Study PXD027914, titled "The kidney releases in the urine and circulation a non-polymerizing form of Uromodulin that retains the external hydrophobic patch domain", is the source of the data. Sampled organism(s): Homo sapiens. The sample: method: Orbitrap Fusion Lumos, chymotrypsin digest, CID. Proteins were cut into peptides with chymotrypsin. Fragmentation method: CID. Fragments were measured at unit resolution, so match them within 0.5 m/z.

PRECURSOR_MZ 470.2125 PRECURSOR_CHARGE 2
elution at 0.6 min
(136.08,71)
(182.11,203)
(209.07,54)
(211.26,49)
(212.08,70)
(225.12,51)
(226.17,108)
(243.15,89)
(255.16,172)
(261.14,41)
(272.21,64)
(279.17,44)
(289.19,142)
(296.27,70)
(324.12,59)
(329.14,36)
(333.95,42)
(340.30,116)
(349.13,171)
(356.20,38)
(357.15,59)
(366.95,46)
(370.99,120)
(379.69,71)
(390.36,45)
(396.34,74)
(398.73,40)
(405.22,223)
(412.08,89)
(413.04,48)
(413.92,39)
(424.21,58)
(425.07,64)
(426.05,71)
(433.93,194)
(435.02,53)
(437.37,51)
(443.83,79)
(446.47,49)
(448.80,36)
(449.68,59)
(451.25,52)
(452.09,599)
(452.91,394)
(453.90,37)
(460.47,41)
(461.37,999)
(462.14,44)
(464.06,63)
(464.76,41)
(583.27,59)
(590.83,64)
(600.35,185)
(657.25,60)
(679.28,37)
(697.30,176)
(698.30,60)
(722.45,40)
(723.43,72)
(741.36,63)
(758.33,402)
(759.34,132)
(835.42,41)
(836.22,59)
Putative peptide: NKNNEGTY (99%)
PTMs: none
Chemical formula: C38H58N12O16
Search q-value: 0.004
From protein: Ceruloplasmin (CP, P00450)
Taxon: Homo sapiens
Precursor neutral mass: 938.410 Da
Residues the ladder does not order: N1-K2, N4-E5
Assignments:
- imm. Y, 136.08
- y1+, 182.11
- b2-H2O+, 225.12
- b2-NH3+, 226.17
- b2+, 243.15
- y3+ or b3-NH3+, 340.30
- b3+, 357.15
- y4-H2O+, 451.25
- parent-H2O++, 461.37
- b5+, 600.35
- b6+, 657.25
- y6-H2O+, 679.28
- y6+, 697.30
- y6+ M+1, 698.30
- b7-NH3+, 741.36
- b7+, 758.33
- b7+ M+1, 759.34